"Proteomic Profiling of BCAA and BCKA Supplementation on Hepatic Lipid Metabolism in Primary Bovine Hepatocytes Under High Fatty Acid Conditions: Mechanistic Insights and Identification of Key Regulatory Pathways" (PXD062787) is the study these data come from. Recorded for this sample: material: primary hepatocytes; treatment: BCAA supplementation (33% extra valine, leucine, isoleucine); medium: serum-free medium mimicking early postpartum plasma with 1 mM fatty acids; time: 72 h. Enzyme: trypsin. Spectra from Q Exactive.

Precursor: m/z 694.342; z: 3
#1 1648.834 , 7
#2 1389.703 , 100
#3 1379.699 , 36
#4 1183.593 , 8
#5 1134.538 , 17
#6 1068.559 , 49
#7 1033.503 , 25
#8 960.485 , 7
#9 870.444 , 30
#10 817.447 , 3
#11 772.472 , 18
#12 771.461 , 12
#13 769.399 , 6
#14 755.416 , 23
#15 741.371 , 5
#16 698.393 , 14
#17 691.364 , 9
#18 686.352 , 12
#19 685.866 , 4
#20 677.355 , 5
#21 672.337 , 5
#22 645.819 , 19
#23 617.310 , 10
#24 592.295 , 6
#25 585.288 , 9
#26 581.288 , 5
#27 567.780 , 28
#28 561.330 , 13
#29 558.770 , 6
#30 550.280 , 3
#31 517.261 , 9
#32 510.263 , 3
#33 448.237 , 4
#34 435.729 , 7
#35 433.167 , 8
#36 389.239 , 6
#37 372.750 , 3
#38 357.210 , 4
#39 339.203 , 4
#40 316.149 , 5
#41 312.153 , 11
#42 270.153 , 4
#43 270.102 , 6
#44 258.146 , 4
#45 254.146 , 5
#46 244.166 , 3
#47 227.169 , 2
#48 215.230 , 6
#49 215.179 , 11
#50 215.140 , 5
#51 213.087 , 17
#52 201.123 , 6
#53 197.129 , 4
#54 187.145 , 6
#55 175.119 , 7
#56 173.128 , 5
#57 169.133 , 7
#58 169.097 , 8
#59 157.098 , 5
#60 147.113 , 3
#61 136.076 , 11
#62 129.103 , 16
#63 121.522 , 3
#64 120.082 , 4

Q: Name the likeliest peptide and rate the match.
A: YGPDPATPVDPTTAIHLC[Carbamidomethyl]R
How sure: almost certain, 99%

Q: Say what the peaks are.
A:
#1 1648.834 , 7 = y15
#2 1389.703 , 100 = ?
#3 1379.699 , 36 = y12
#4 1183.593 , 8 = y10
#5 1134.538 , 17 = ?
#6 1068.559 , 49 = y9
#7 1033.503 , 25 = ?
#8 960.485 , 7 = ?
#9 870.444 , 30 = y7
#10 817.447 , 3 = ?
#11 772.472 , 18 = ?
#12 771.461 , 12 = ?
#13 769.399 , 6 = y6
#14 755.416 , 23 = ?
#15 741.371 , 5 = ?
#16 698.393 , 14 = ?
#17 691.364 , 9 = ?
#18 686.352 , 12 = ?
#19 685.866 , 4 = ?
#20 677.355 , 5 = ?
#21 672.337 , 5 = ?
#22 645.819 , 19 = ?
#23 617.310 , 10 = ?
#24 592.295 , 6 = y10++
#25 585.288 , 9 = y4
#26 581.288 , 5 = int. PATPVD
#27 567.780 , 28 = ?
#28 561.330 , 13 = ?
#29 558.770 , 6 = ?
#30 550.280 , 3 = ?
#31 517.261 , 9 = ?
#32 510.263 , 3 = ?
#33 448.237 , 4 = y3
#34 435.729 , 7 = y7++
#35 433.167 , 8 = b4
#36 389.239 , 6 = ?
#37 372.750 , 3 = ?
#38 357.210 , 4 = ?
#39 339.203 , 4 = ?
#40 316.149 , 5 = ?
#41 312.153 , 11 = int. PVD
#42 270.153 , 4 = ?
#43 270.102 , 6 = ?
#44 258.146 , 4 = ?
#45 254.146 , 5 = ?
#46 244.166 , 3 = ?
#47 227.169 , 2 = ?
#48 215.230 , 6 = ?
#49 215.179 , 11 = ?
#50 215.140 , 5 = ?
#51 213.087 , 17 = ?
#52 201.123 , 6 = ?
#53 197.129 , 4 = ?
#54 187.145 , 6 = ?
#55 175.119 , 7 = y1
#56 173.128 , 5 = ?
#57 169.133 , 7 = ?
#58 169.097 , 8 = ?
#59 157.098 , 5 = ?
#60 147.113 , 3 = ?
#61 136.076 , 11 = imm. Y
#62 129.103 , 16 = ?
#63 121.522 , 3 = ?
#64 120.082 , 4 = ?

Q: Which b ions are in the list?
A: b4.

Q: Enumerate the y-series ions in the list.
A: y1, y3, y4, y6, y7, y9, y10, y12 and y15.

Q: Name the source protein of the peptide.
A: Fatty acid synthase (FASN, A0ABI0NT64), residues 984 to 1002.

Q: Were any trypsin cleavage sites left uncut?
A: No missed cleavages.